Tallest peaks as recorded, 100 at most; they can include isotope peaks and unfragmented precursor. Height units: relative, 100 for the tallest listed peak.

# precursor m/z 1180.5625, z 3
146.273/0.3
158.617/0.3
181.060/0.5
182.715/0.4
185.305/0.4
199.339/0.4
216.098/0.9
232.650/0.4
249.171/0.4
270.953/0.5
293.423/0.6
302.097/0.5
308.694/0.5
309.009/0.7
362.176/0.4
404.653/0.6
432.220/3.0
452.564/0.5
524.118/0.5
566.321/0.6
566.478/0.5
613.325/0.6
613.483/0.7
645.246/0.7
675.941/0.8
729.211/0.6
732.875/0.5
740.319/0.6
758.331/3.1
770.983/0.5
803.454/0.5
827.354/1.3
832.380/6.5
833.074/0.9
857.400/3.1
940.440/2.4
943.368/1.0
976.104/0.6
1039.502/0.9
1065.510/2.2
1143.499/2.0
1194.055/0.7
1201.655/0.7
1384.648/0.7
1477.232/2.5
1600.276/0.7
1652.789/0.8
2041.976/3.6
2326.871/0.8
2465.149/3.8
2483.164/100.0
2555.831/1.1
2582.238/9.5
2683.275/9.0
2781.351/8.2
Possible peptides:
- SQQDEGIVTVPQESPTASSLTLQSSHPTSDQER 0.90
Mods: none | Molecular formula: C145H235N43O60 | Theoretical neutral mass: 3538.6659 Da | Matched intensity: 81% | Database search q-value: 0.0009 | From protein: NAC-alpha domain-containing protein 1 (Nacad, Q5SWP3) | Species: Mus musculus | Measured neutral mass: 3538.666 Da | Order taken from the database: S1-Q2, Q3-G6, P11-S14, P15-T21, L22-Q23, S24-H26, P27-D30, Q31-R33
Fragment matches: 216.098 [b2] | 302.097 [internal-DEG] | 432.220 [y3] | 645.246 [b6] | 740.319 [b7-H2O] | 758.331 [b7] | 832.380 [y7] | 857.400 [b8] | 940.440 [b9-H2O] | 1039.502 [b10-H2O] | 1143.499 [y10] | 1384.648 [y12] | 2041.976 [y19] | 2465.149 [y23-H2O] | 2483.164 [y23] | 2582.238 [y24] | 2683.275 [y25]

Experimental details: Sample organism: Mus musculus. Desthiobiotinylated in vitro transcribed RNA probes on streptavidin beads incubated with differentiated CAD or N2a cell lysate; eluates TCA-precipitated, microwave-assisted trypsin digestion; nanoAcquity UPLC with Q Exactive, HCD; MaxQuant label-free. Recorded for this sample: material: RNA pull-down eluate from differentiated neuronal cell lysate; extract: desthiobiotinylated RNA affinity purification. Digest: trypsin. Measurements were performed with Q Exactive HF as the instrument. Peaks come from MaxQuant's processed lists, in which most multiply charged fragments are given as 1+.